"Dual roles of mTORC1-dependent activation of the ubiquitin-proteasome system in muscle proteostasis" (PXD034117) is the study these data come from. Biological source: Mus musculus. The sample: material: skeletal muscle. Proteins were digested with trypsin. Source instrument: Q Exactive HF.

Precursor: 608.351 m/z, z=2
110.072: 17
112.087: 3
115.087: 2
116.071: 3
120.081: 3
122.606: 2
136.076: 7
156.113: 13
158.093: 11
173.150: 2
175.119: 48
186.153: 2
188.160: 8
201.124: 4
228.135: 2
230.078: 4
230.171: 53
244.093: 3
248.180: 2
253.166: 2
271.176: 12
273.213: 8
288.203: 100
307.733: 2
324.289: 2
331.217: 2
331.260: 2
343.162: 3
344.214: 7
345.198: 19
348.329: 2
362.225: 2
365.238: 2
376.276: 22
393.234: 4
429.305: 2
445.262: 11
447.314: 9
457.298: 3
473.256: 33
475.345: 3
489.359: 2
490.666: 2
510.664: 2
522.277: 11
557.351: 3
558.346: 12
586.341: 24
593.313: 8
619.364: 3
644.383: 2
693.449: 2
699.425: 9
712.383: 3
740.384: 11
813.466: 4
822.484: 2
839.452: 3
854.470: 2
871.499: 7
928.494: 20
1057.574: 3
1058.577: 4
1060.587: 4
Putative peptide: (tmt)-DQLLNDIR (0.99)
Mods: a TMT 6/10/11-plex tag on the N-terminus
Elemental formula: C49[13C]4H91N14[15N]O17
Intensity explained: 65%
Cleavages seen: 7 of 7
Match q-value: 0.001
Protein: Leiomodin-3 (Lmod3, E9QA62)
Organism: Mus musculus
Neutral mass: 1214.687 Da
Order taken from the database: none
Peak labels:
112.087: imm. R-NH3
158.093: y1-NH3
175.119: y1
228.135: internal LN
230.078: internal ND
230.171: cleaved tag
271.176: y2-NH3
288.203: y2
343.162: internal LND
345.198: b1
445.262: a2
473.256: b2
558.346: a3
586.341: b3
699.425: b4
813.466: b5
854.470: y7-NH3
871.499: y7
928.494: b6